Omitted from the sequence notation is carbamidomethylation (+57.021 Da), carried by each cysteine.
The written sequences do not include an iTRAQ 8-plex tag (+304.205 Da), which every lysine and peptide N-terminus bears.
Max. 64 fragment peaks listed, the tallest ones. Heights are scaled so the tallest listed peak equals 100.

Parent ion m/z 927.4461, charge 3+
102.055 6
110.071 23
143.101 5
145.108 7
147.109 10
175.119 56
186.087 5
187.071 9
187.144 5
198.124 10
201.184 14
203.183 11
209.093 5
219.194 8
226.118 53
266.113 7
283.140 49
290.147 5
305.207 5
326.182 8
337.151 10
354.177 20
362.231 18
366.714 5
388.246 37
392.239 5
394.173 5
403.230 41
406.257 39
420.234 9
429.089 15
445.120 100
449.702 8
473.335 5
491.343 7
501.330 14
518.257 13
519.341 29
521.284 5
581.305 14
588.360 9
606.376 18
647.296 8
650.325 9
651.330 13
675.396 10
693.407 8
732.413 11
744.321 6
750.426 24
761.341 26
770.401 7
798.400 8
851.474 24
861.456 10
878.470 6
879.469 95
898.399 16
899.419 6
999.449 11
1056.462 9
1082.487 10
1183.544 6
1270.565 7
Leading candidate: TISSGEPQGALTSTM[+15.9949]THNEDLDR 0.99
Chemical formula: C106[13C]7H186N33[15N]O45S
Theoretical neutral mass: 2779.3237 Da
Precursor error: -2.6 ppm
Bonds covered: 14 of 22
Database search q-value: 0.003
Observed mass: 2779.316 Da
Residues the ladder does not order: P7-M15
Annotation:
102.055: immonium E
110.071: immonium H
175.119: y1
186.087: QG internal
187.071: GE internal
198.124: PQ-CO internal
226.118: PQ internal
283.140: PQG internal
290.147: y2
305.207: tag ion
354.177: PQGA internal
403.230: y3
406.257: b1
449.702: y7^2
491.343: a2
501.330: b2-H2O
518.257: y4
519.341: b2
588.360: b3-H2O
606.376: b3
647.296: y5
675.396: b4-H2O
693.407: b4
732.413: b5-H2O
744.321: y6-NH3
750.426: b5
761.341: y6
851.474: a6
861.456: b6-H2O
879.469: b6
898.399: y7
999.449: y8
1082.487: y9-CH4SO
1183.544: y10-CH4SO
1270.565: y11-CH4SO

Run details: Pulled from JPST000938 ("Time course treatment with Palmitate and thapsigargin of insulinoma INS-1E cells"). The sample is from Rattus rattus. Sample conditions: material: INS-1E insulinoma cells; strain: INS-1E. Proteolysis was carried out with trypsin. Precursors were fragmented using HCD; instrument: LTQ Orbitrap Velos.